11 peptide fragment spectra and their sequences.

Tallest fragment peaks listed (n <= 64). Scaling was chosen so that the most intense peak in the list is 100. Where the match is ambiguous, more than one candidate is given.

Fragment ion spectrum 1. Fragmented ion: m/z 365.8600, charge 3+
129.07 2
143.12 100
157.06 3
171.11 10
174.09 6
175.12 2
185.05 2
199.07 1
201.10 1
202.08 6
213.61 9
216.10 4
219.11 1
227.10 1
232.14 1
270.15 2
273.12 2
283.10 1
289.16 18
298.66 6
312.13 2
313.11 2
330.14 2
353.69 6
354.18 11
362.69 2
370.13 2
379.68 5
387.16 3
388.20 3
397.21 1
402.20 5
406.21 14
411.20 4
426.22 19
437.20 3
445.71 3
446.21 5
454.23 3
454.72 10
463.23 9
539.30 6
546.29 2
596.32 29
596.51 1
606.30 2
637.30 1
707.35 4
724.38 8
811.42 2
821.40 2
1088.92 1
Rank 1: GINSQGLHGGR
Est. probability: 99%
Elemental formula: C44H74N18O15
Calculated mass: 1094.5581 Da
Error: +0.1 ppm
Matched intensity: 82%
Residues the ladder does not order: G1-I2
Fragment ions: 143.12 -> a2, 171.11 -> b2, 174.09 -> int(NS-CO), 175.12 -> y1, 202.08 -> int(NS), 213.61 -> y4++, 216.10 -> int(SQ), 232.14 -> y2, 270.15 -> y5++, 273.12 -> int(SQG), 289.16 -> y3, 298.66 -> y6++, 312.13 -> int(NSQ-H2O), 330.14 -> int(NSQ), 354.18 -> y7-NH3++, 362.69 -> y7++, 387.16 -> int(NSQG), 397.21 -> y8-H2O++, 406.21 -> y8++, 426.22 -> y4, 454.23 -> y9-H2O++, 454.72 -> y9-NH3++, 463.23 -> y9++, 539.30 -> y5, 596.32 -> y6, 707.35 -> y7-NH3, 724.38 -> y7

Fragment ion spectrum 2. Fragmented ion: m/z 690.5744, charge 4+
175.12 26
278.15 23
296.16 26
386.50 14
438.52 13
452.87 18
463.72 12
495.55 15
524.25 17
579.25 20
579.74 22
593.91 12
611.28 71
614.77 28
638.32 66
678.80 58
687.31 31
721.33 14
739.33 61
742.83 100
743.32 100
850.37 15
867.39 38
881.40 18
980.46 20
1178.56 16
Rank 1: ASHHHQSPQM[Oxidation]AQQPPTLQQSAYDR
Est. probability: 90%
Elemental formula: C115H175N39O39S
Calculated mass: 2758.2630 Da
Error: +2.0 ppm
Matched intensity: 87%
Residues the ladder does not order: A1-M10, P15-L17, A21-D23
Fragment ions: 175.12 -> y1, 278.15 -> int(PPT-H2O), 296.16 -> int(PPT), 386.50 -> b10+++, 452.87 -> b12+++, 495.55 -> b13+++, 524.25 -> y4, 579.25 -> b10++, 611.28 -> y5, 614.77 -> b11++, 638.32 -> y11++, 678.80 -> b12++, 721.33 -> y6-H2O, 739.33 -> y6, 742.83 -> b13++, 743.32 -> b13++ M+1, 850.37 -> y7-NH3, 867.39 -> y7, 881.40 -> b16-H2O++, 1178.56 -> y10

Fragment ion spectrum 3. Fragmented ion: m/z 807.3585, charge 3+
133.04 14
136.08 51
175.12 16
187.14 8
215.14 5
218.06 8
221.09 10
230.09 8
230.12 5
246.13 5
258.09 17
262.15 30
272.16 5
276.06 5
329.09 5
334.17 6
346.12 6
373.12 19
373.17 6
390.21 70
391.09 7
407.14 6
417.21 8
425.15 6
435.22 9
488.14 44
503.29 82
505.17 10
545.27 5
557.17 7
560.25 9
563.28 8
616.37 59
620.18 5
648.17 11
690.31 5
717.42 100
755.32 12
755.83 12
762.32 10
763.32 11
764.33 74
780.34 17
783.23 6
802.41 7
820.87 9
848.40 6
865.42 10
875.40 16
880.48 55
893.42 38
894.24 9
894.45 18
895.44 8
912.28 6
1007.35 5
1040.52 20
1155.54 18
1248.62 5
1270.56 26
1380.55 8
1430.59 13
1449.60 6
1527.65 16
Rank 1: YGITQGC[Carbamidomethyl]LPC[Carbamidomethyl]DDC[Carbamidomethyl]YTLIQSR
Est. probability: 99%
Elemental formula: C101H158N28O35S3
Calculated mass: 2419.0607 Da
Error: -2.9 ppm
Matched intensity: 87%
Residues the ladder does not order: Y1-G2, G6-C7
Fragment ions: 133.04 -> immonium C(cam), 136.08 -> immonium Y, 175.12 -> y1, 187.14 -> int(IT-CO), 215.14 -> int(IT), 218.06 -> int(GC[Carbamidomethyl]), 221.09 -> b2, 230.09 -> int(PC[Carbamidomethyl]-CO), 258.09 -> int(PC[Carbamidomethyl]), 262.15 -> y2, 276.06 -> int(C[Carbamidomethyl]D), 334.17 -> b3, 346.12 -> int(QGC[Carbamidomethyl]), 373.12 -> int(PC[Carbamidomethyl]D), 390.21 -> y3, 391.09 -> int(C[Carbamidomethyl]DD), 407.14 -> int(C[Carbamidomethyl]YT-H2O), 417.21 -> b4-H2O, 425.15 -> int(C[Carbamidomethyl]YT), 435.22 -> b4, 488.14 -> int(PC[Carbamidomethyl]DD), 503.29 -> y4, 545.27 -> b5-H2O, 563.28 -> b5, 616.37 -> y5, 648.17 -> int(PC[Carbamidomethyl]DDC[Carbamidomethyl]), 717.42 -> y6, 755.32 -> y12-H2O++, 755.83 -> y12-NH3++, 762.32 -> b7-H2O, 764.33 -> y12++, 780.34 -> b7, 820.87 -> y13++, 865.42 -> a8, 875.40 -> b8-H2O, 880.48 -> y7, 893.42 -> b8, 1040.52 -> y8, 1155.54 -> y9, 1270.56 -> y10, 1380.55 -> b12, 1430.59 -> y11, 1527.65 -> y12

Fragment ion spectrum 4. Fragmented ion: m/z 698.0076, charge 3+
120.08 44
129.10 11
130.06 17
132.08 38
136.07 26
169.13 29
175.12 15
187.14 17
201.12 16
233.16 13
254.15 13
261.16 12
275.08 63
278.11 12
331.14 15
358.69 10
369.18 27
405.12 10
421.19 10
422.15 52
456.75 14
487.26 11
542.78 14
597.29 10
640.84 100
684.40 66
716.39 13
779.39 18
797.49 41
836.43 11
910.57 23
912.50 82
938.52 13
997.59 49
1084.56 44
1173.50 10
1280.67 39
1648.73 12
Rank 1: NC[Carbamidomethyl]FLYNPVGDPVHSFGLR
Est. probability: 90%
Elemental formula: C95H138N26O26S
Calculated mass: 2090.9996 Da
Error: +0.6 ppm
Matched intensity: 61%
Residues the ladder does not order: N1-C2, Y5-N6, P7-V8, G9-D10, P11-V12, H13-L17
Fragment ions: 120.08 -> immonium F, 136.07 -> immonium Y, 175.12 -> y1, 233.16 -> int(FL-CO), 254.15 -> int(PVG), 261.16 -> int(FL), 275.08 -> b2, 278.11 -> int(YN), 369.18 -> int(PVGD), 405.12 -> b3-NH3, 421.19 -> int(C[Carbamidomethyl]FL), 422.15 -> b3, 456.75 -> y8++, 542.78 -> y10++, 640.84 -> y12++, 716.39 -> y6, 779.39 -> y14++, 912.50 -> y8, 1084.56 -> y10, 1280.67 -> y12

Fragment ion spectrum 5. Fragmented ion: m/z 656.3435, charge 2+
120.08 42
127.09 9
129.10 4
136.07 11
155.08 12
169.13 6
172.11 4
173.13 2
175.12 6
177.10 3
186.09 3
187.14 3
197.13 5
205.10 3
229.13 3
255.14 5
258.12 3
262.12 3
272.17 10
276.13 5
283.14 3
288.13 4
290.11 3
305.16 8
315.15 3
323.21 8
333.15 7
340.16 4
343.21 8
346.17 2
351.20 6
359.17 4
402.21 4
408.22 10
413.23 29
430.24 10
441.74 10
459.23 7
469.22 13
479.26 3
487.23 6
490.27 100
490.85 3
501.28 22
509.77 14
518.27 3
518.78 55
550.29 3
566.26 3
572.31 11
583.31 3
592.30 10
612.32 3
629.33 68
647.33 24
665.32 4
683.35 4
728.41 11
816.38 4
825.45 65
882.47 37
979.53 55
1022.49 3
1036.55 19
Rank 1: AGFGPGPVGAASAPR
Est. probability: 99%
Elemental formula: C58H90N18O17
Calculated mass: 1310.6731 Da
Error: -0.5 ppm
Matched intensity: 90%
Residues the ladder does not order: A1-G2
Fragment ions: 120.08 -> immonium F, 127.09 -> int(GP-CO), 155.08 -> int(GP), 169.13 -> int(PV-CO), 175.12 -> y1, 177.10 -> int(GF-CO), 197.13 -> int(PV), 205.10 -> int(GF), 255.14 -> y2-NH3, 258.12 -> b3-H2O, 262.12 -> int(GFG), 272.17 -> y2, 276.13 -> b3, 305.16 -> a4, 333.15 -> b4, 343.21 -> y3, 351.20 -> int(PGPV), 359.17 -> int(GFGP), 408.22 -> int(PGPVG), 413.23 -> y9++, 430.24 -> y4, 441.74 -> y10++, 459.23 -> a6, 469.22 -> b6-H2O, 479.26 -> int(PGPVGA), 487.23 -> b6, 490.27 -> y11++, 501.28 -> y5, 509.77 -> y12-H2O++, 518.78 -> y12++, 566.26 -> b7-H2O, 572.31 -> y6, 583.31 -> y13-H2O++, 592.30 -> y13++, 629.33 -> y7, 647.33 -> precursor-H2O++, 683.35 -> b8, 728.41 -> y8, 825.45 -> y9, 882.47 -> y10, 979.53 -> y11, 1022.49 -> b13-H2O, 1036.55 -> y12

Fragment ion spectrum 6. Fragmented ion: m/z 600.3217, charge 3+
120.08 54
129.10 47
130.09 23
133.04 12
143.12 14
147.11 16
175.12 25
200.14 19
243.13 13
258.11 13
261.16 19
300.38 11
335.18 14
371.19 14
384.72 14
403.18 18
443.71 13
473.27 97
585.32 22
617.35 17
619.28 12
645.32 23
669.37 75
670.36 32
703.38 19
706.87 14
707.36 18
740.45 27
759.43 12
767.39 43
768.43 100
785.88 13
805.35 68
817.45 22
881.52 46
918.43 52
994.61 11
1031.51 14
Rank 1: LRGDINVLLC[Carbamidomethyl]GDPGTAK
Est. probability: 90%
Elemental formula: C76H131N23O25S
Calculated mass: 1797.9407 Da
Error: +1.4 ppm
Matched intensity: 65%
Residues the ladder does not order: L1-N6, G11-D12, P13-A16
Fragment ions: 129.10 -> y1-H2O, 130.09 -> y1-NH3, 133.04 -> immonium C(cam), 147.11 -> y1, 200.14 -> y2-H2O, 335.18 -> b6++, 384.72 -> b7++, 403.18 -> y8++, 473.27 -> y5, 645.32 -> y7, 669.37 -> b6, 670.36 -> y13-H2O++, 703.38 -> b13-H2O++, 768.43 -> b7, 805.35 -> y8, 881.52 -> b8, 918.43 -> y9, 994.61 -> b9, 1031.51 -> y10

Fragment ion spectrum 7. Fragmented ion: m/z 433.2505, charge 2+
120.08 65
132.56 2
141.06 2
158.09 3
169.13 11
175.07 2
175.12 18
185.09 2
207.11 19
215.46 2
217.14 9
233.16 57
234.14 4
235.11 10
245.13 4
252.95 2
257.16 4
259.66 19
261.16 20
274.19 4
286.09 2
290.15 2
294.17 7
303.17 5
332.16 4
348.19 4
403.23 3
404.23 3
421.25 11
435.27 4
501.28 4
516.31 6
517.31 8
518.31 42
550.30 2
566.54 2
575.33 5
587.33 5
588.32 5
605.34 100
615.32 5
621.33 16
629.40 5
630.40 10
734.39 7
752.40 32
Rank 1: LFSPFVR
Est. probability: 99%
Elemental formula: C43H64N10O9
Calculated mass: 864.4858 Da
Error: +0.8 ppm
Matched intensity: 81%
Residues the ladder does not order: none
Fragment ions: 120.08 -> immonium F, 158.09 -> y1-NH3, 175.12 -> y1, 207.11 -> int(FS-CO), 233.16 -> a2, 235.11 -> int(FS), 245.13 -> int(PF), 257.16 -> y2-NH3, 259.66 -> y4++, 261.16 -> b2, 274.19 -> y2, 294.17 -> y5-H2O++, 303.17 -> y5++, 332.16 -> int(FSP), 348.19 -> b3, 404.23 -> y3-NH3, 421.25 -> y3, 501.28 -> y4-NH3, 518.31 -> y4, 587.33 -> y5-H2O, 588.32 -> y5-NH3, 605.34 -> y5, 734.39 -> y6-H2O, 752.40 -> y6

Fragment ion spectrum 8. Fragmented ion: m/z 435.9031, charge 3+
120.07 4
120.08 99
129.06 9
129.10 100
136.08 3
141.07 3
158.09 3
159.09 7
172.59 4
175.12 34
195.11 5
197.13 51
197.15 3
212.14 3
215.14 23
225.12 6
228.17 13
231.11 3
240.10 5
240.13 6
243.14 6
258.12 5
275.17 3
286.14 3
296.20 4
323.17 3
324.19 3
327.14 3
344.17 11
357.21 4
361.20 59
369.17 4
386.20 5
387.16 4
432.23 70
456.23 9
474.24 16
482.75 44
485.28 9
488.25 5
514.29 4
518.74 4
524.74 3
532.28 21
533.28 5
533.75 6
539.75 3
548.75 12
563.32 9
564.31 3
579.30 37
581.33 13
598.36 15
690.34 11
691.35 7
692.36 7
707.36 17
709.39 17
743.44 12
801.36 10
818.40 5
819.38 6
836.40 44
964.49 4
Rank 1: ELVKEQFAWR
Est. probability: 99%
Elemental formula: C61H92N16O16
Calculated mass: 1304.6877 Da
Error: -0.2 ppm
Matched intensity: 61%
Residues the ladder does not order: E1-L2
Fragment ions: 120.08 -> immonium F, 158.09 -> y1-NH3, 159.09 -> immonium W, 172.59 -> y2-NH3++, 175.12 -> y1, 215.14 -> a2, 225.12 -> b2-H2O, 228.17 -> int(VK), 324.19 -> b3-H2O, 344.17 -> y2-NH3, 357.21 -> int(VKE), 361.20 -> y2, 386.20 -> int(KEQ), 432.23 -> y3, 474.24 -> y7-NH3++, 482.75 -> y7++, 532.28 -> y8++, 579.30 -> y4, 581.33 -> b5-H2O, 690.34 -> y5-NH3, 707.36 -> y5, 709.39 -> b6-H2O, 819.38 -> y6-NH3, 836.40 -> y6, 964.49 -> y7

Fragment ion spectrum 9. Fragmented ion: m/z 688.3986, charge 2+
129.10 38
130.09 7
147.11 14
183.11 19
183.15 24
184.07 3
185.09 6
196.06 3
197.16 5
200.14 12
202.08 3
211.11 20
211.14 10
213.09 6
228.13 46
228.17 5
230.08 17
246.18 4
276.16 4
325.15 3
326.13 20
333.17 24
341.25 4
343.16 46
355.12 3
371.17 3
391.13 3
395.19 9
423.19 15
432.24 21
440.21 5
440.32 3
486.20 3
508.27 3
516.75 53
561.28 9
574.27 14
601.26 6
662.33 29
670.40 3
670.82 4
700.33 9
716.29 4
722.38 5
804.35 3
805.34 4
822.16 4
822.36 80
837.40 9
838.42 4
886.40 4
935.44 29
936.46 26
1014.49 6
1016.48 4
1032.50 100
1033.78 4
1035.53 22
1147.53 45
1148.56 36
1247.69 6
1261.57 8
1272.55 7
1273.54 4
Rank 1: KVIVVDNGTGFVK
Est. probability: 90%
Elemental formula: C63H106N16O18
Calculated mass: 1374.7871 Da
Error: -3.2 ppm
Matched intensity: 16%
Residues the ladder does not order: N7-F11
Fragment ions: 129.10 -> y1-H2O, 130.09 -> y1-NH3, 147.11 -> y1, 211.14 -> b2-NH3, 228.17 -> b2, 246.18 -> y2, 341.25 -> b3, 440.32 -> b4, 722.38 -> y7, 837.40 -> y8, 936.46 -> y9, 1035.53 -> y10, 1247.69 -> y12

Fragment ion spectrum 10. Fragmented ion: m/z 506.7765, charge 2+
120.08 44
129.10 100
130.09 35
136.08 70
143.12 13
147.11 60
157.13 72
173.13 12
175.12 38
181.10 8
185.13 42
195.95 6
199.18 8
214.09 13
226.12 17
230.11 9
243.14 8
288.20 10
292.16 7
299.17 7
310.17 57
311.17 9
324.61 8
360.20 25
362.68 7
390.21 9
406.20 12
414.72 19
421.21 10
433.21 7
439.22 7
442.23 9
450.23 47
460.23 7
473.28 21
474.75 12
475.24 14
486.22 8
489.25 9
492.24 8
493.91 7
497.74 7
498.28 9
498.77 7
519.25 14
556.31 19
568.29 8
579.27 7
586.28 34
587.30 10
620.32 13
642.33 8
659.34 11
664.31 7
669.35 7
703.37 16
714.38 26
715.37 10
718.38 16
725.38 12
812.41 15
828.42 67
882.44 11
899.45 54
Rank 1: LANKFEYK
Est. probability: 99%
Elemental formula: C48H73N11O13
Calculated mass: 1011.5389 Da
Error: -0.5 ppm
Matched intensity: 66%
Residues the ladder does not order: none
Fragment ions: 120.08 -> immonium F, 129.10 -> y1-H2O, 130.09 -> y1-NH3, 136.08 -> immonium Y, 147.11 -> y1, 157.13 -> a2, 185.13 -> b2, 243.14 -> int(NK), 292.16 -> y2-H2O, 299.17 -> b3, 310.17 -> y2, 406.20 -> y6-NH3++, 414.72 -> y6++, 421.21 -> y3-H2O, 439.22 -> y3, 450.23 -> y7++, 519.25 -> int(NKFE), 556.31 -> b5-H2O, 586.28 -> y4, 703.37 -> b6, 714.38 -> y5, 828.42 -> y6, 882.44 -> y7-NH3, 899.45 -> y7

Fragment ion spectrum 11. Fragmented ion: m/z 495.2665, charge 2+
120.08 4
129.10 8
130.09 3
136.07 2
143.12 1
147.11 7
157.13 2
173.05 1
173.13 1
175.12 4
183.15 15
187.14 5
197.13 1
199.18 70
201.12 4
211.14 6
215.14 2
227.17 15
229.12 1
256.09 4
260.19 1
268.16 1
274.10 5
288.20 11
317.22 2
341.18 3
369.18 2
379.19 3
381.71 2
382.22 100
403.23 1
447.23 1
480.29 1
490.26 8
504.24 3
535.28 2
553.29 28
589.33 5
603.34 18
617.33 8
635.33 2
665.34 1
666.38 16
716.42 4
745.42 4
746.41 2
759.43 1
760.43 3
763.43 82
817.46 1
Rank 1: GDTLLSDLR
Est. probability: 90%
Elemental formula: C41H72N12O16
Calculated mass: 988.5189 Da
Error: -0.5 ppm
Matched intensity: 12%
Residues the ladder does not order: G1-D2
Fragment ions: 173.05 -> b2, 175.12 -> y1, 256.09 -> b3-H2O, 274.10 -> b3, 288.20 -> y2, 369.18 -> b4-H2O, 403.23 -> y3, 490.26 -> y4, 603.34 -> y5, 716.42 -> y6, 817.46 -> y7

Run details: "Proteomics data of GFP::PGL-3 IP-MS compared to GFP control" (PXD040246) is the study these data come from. This one is from Caenorhabditis elegans. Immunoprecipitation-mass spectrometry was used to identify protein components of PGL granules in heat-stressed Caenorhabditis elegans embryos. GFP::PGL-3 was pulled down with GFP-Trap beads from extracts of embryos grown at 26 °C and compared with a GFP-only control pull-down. Sample details: material: embryos; treatment: heat stress (26 °C); extract: GFP-Trap immunoprecipitation. Proteolytic enzyme: trypsin. Fragment spectra were generated by HCD and measured on Orbitrap Exploris 480.